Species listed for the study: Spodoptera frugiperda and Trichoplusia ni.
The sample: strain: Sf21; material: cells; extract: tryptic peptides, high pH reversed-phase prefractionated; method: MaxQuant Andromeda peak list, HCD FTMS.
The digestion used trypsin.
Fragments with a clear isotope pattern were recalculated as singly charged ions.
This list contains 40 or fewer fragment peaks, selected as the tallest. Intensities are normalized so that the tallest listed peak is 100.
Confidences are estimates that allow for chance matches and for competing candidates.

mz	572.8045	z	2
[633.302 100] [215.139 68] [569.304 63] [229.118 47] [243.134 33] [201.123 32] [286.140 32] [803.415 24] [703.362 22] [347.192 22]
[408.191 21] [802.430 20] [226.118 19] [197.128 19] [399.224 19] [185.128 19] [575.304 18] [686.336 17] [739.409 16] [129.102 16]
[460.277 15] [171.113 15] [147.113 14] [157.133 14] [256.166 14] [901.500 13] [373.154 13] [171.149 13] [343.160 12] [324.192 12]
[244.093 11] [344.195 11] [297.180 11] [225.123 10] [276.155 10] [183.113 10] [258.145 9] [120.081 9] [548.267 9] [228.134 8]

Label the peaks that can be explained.
147.113 (y1); 408.191 (y3); 633.302 (y5); 803.415 (y7); 229.118 (b2); 399.224 (b4); 129.102 (y1-H2O); 344.195 (y3-CH4SO); 569.304 (y5-CH4SO); 739.409 (y7-CH4SO); 324.192 (b3-H2O); 201.123 (a2); 286.140 (int DIG); 373.154 (int PQM(ox))

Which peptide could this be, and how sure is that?
1) IDIGLPQM(ox)NK (confidence 99%)

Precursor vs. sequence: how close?
The error is -1.2 ppm, given a calculated m/z of 572.8052.

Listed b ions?
b2 and b4.

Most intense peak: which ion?
Ion: y5. m/z: 633.302. Corresponds to the last 5 residues (PQMNK), charge 1+.